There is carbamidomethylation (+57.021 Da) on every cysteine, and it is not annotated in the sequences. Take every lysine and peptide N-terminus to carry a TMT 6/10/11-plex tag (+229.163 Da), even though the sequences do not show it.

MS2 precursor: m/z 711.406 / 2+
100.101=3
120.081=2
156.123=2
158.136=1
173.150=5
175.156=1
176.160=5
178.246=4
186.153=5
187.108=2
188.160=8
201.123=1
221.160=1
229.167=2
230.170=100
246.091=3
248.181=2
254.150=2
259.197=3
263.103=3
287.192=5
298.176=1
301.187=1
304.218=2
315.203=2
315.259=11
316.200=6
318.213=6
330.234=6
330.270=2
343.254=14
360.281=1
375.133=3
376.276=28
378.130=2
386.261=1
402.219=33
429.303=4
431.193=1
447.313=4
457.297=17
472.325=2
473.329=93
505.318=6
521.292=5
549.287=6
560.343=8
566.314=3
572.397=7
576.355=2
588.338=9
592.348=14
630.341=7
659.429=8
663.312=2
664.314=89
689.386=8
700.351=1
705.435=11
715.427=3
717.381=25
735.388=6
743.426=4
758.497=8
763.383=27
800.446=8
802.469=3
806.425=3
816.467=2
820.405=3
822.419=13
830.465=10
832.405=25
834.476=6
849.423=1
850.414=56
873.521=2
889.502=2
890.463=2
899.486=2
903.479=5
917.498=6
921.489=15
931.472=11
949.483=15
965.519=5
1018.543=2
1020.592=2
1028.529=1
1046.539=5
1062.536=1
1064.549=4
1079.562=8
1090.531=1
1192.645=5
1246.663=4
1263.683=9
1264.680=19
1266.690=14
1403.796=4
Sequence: GDFDVSVPK - 99%
Modified residues: only the fixed ones | Elemental formula: C59[13C]8H106N12[15N]2O19 | Theoretical neutral mass: 1420.7968 Da | Explained intensity: 62% | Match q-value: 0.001 | Source protein: Neuroblast differentiation-associated protein AHNAK (AHNAK, Q09666) | Position in protein: 4865-4873 | Organism: Homo sapiens | Neutral mass: 1420.797 Da
Peak identities:
* 376.276 = y1
* 473.329 = y2
* 572.397 = y3
* 659.429 = y4
* 758.497 = y5
* 873.521 = y6
* 1020.592 = y7
* 287.192 = b1
* 402.219 = b2
* 549.287 = b3
* 664.314 = b4
* 763.383 = b5
* 850.414 = b6
* 949.483 = b7
* 1046.539 = b8
* 832.405 = b6-H2O
* 931.472 = b7-H2O
* 1028.529 = b8-H2O
* 259.197 = a1
* 521.292 = a3
* 735.388 = a5
* 822.419 = a6
* 921.489 = a7
* 1018.543 = a8
* 187.108 = internal VS
* 263.103 = internal DF
* 378.130 = internal DFD
* 120.081 = Imm-F
* 230.170 = tag ion

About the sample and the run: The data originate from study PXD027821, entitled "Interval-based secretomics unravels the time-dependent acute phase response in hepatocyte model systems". The sample material stems from Homo sapiens. Conditions of this sample: material: secretome (cell culture supernatant). The digesting enzyme was trypsin. The mass spectrometer used for acquisition was Q Exactive.